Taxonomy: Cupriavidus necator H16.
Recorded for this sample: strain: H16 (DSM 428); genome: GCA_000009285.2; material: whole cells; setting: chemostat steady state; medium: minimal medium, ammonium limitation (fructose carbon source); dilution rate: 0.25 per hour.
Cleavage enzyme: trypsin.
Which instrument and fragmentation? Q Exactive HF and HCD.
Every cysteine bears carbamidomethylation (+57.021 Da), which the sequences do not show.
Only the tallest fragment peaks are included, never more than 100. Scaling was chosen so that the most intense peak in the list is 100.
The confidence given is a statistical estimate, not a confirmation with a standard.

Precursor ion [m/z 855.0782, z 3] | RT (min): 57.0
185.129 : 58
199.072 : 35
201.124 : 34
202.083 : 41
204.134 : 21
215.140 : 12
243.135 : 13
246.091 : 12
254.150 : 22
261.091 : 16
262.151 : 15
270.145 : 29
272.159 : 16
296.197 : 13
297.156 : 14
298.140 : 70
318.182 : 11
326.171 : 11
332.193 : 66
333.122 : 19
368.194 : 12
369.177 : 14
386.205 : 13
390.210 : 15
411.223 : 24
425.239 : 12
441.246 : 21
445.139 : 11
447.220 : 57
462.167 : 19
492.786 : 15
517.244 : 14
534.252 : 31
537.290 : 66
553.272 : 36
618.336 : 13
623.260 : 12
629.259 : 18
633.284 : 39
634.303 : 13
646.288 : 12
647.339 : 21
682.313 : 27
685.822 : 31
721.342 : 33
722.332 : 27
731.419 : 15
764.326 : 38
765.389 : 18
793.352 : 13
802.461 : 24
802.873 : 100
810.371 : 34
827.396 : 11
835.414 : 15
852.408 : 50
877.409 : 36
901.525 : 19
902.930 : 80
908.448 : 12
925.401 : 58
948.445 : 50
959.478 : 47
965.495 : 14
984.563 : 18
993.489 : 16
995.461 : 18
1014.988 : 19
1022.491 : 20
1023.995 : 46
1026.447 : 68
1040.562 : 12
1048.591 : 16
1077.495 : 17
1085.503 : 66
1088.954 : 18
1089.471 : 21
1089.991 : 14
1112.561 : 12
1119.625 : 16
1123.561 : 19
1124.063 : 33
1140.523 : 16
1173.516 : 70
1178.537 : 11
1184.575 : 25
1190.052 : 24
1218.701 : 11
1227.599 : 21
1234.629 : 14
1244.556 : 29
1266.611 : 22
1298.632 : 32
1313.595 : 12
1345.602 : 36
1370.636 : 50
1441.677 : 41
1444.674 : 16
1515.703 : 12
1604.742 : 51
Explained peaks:
m/z 802.873: y16++
m/z 902.930: y18++
m/z 1085.503: y11
m/z 332.193: y4
m/z 185.129: b2
m/z 447.220: y5
m/z 1604.742: y16
m/z 948.445: y10
m/z 852.408: y17++
m/z 1370.636: y14
m/z 959.478: b9
m/z 1023.995: y20++
m/z 202.083: internal SN
m/z 1441.677: y15
m/z 633.284: y7
m/z 764.326: y8
m/z 877.409: y9
m/z 201.124: internal LS
m/z 721.342: y15++
m/z 534.252: y11-H2O++
m/z 685.822: y14++
m/z 1184.575: y12
m/z 1190.052: y23++
m/z 254.150: b3-H2O
m/z 204.134: y2
m/z 1014.988: y20-H2O++
m/z 333.122: internal SNM
m/z 462.167: internal SNME
m/z 629.259: b6-NH3
m/z 272.159: b3
m/z 261.091: internal ME
m/z 369.177: b4-NH3
m/z 517.244: b5
m/z 243.135: internal EL
m/z 386.205: b4
m/z 215.140: internal LT
m/z 246.091: internal NM
m/z 646.288: b6
m/z 368.194: b4-H2O
Matches:
* ALSNMELTVYAGEVHALMGEN(deam)GAGK (prob. 0.99)
Chemical formula: C109H175N29O38S2; Calculated monoisotopic mass: 2562.2094 Da; Precursor mass error: +1.3 ppm; Intensity explained: 50%; Cleavages seen: 19 of 24; Measured neutral mass: 2562.213 Da; Stretches of unproven order: A1-L2, G12-E13, G19-E20, G22-A23, G24-K25